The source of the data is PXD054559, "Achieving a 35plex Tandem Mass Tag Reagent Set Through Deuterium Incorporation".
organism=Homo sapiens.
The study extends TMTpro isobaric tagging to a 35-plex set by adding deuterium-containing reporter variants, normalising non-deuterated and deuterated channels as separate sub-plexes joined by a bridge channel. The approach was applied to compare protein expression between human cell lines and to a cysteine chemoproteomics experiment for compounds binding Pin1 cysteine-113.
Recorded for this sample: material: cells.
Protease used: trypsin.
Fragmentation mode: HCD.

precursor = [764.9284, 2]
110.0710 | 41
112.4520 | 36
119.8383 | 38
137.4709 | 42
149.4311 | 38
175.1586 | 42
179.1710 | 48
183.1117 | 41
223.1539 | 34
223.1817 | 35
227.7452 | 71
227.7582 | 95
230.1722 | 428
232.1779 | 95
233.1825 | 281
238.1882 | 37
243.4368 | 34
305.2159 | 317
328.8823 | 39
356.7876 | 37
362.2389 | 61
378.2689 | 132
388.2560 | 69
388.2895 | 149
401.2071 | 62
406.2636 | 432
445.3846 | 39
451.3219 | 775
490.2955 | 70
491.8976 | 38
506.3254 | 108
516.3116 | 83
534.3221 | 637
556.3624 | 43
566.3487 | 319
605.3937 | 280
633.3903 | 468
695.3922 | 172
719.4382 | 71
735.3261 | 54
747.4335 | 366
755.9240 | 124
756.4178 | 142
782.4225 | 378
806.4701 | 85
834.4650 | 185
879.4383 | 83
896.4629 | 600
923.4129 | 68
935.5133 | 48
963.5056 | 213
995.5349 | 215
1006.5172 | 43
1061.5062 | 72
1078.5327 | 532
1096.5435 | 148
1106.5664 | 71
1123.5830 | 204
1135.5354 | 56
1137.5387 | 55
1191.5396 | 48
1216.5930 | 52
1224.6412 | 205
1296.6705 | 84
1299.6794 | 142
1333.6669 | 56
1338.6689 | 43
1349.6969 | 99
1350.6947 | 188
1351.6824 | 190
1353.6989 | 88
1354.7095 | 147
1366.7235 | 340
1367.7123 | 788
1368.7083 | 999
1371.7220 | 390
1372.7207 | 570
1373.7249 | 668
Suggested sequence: (tmtpro)-TQVNSEDK(tmtpro) (prob. 99%)
Molecular formula: C52[13C]14H111N13[15N]4O23
Calculated mass: 1527.8390 Da
Precursor mass error: +2.1 ppm
Precursor neutral mass: 1527.842 Da
Matched peaks: 305.22 whole tag, 378.27 a1, 406.26 b1, 451.32 y1, 506.33 a2, 516.31 b2-H2O, 534.32 b2, 566.35 y2, 605.39 a3, 633.39 b3, 695.39 y3, 719.44 a4, 747.43 b4, 755.92 prec-H2O(2+), 756.42 prec-NH3(2+), 782.42 y4, 806.47 a5, 834.47 b5, 879.44 y5-NH3, 896.46 y5, 935.51 a6, 963.51 b6, 995.53 y6, 1061.51 b7-NH3, 1078.53 b7, 1106.57 y7-NH3, 1123.58 y7